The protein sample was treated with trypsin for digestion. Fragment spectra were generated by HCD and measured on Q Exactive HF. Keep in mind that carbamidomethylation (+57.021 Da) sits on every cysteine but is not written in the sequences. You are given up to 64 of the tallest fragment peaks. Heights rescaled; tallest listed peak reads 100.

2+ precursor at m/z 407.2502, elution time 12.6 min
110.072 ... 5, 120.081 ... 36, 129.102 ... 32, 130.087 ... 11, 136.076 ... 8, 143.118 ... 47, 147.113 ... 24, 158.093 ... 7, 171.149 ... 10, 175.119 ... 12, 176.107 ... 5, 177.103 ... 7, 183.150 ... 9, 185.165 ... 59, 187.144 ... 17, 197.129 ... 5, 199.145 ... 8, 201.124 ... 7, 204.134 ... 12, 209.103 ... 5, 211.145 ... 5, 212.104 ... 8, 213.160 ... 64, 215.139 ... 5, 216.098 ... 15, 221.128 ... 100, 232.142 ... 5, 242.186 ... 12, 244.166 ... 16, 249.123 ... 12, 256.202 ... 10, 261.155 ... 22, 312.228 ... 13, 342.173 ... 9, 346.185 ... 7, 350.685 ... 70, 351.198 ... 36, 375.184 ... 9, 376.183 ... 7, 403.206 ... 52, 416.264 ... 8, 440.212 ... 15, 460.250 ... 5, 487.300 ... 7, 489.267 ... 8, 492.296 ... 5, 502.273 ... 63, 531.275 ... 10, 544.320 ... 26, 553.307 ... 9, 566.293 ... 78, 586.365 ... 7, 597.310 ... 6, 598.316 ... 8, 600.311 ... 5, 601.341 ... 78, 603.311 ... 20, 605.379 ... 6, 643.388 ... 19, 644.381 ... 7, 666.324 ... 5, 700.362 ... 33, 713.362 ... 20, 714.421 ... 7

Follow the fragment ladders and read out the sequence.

The precursor is at m/z 407.2502, its charge is 2+, and its neutral mass is 812.486 Da.

y ions read from the C-terminal end; the starting point is water plus a proton (19.018):
y1 175.119: +156.101 = R
y2 232.142: +57.023 = G
y 346.185: +114.043 = a gap consistent with N, or G + G
y 403.206: +57.021 = G
y 502.273: +99.067 = V
y 601.341: +99.068 = V
y 714.421: +113.080 = L/I
Remainder from the last y ion to MH+: 99.07 = V

b series, read from the N-terminus, starting from a proton (1.007):
b2 213.160: +212.153 = tentatively L/I + V, order unknown
b3 312.228: +99.068 = V

Reading, N- to C-terminus: VLVVG{114.043}GR (unresolved stretches are given as masses). Mass does not tell L from I, so L stands for either.

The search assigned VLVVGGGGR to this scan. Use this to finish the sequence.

- GG: calculated 114.043, observed 114.043
Its calculated mass is 812.487 Da, and the precursor gives 812.486.

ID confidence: 99%
Explained peaks: y_1 = 175.119 | y_2 = 232.142 | y_4 = 346.185 | y_5 = 403.206 | y_6 = 502.273 | y_7 = 601.341 | y_8 = 714.421 | b_2 = 213.160 | b_3 = 312.228 | y_1-NH3 = 158.093 | a_2 = 185.165
Likely co-fragmented peptide: LPNLDNK (2+), giving y_1 = 147.113 | b_2 = 211.145 | y_2 = 261.155 | y_3 = 376.183 | y_4 = 489.267 | y_5 = 603.311 | y_6 = 700.362